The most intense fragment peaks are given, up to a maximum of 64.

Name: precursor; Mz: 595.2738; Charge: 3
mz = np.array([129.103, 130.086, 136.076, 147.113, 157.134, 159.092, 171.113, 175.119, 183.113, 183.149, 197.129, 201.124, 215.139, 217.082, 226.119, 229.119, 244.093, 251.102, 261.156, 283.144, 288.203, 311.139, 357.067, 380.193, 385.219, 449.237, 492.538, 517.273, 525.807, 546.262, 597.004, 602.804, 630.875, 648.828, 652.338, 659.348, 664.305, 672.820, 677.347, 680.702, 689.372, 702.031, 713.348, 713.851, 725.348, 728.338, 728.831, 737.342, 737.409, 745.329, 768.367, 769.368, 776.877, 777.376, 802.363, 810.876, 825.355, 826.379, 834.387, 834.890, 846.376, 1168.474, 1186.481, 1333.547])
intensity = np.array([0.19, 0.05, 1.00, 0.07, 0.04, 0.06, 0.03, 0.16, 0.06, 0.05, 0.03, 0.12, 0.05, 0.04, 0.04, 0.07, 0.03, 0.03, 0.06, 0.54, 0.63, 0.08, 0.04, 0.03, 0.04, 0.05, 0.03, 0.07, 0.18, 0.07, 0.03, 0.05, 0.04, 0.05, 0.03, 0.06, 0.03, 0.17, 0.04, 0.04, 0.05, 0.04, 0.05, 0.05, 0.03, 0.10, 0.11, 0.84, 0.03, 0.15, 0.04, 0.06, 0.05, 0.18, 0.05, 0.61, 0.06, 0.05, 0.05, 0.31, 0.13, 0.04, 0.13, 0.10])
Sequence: YFENRDLTC(+125.05)NDLR
Estimated probability: 0.99
Theoretical neutral mass: 1782.7995 Da | Mass error: +0.0 ppm | Explained intensity: 65% | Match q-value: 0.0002 | Organism: Drosophila melanogaster | Residues whose order the peaks leave open: N4-D6, N10-D11
Fragment annotation:
136.076 Y immonium
737.342 y11²⁺
288.203 y2
810.876 y12²⁺
283.144 a2
672.820 y10²⁺
175.119 y1
745.329 y5
846.376 y6
201.124 internal DL-CO
728.831 y11-NH3²⁺
728.338 y11-H2O²⁺
311.139 b2
517.273 y4
229.119 internal DL
825.355 b6
215.139 internal LT
802.363 y12-NH3²⁺
385.219 y3-H2O
244.093 internal EN
664.305 y10-NH3²⁺
197.129 internal LT-H2O

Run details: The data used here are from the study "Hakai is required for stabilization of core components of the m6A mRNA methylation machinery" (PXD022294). The sample originates from Drosophila melanogaster. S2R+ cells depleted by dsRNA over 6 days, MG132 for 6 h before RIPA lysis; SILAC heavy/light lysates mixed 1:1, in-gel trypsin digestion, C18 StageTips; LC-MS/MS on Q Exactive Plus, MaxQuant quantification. Sample conditions: strain: S2R+; material: cells; genotype: control knockdown (lacZ dsRNA). The protease used was trypsin. Acquisition details: instrument Q Exactive Plus, fragmentation HCD.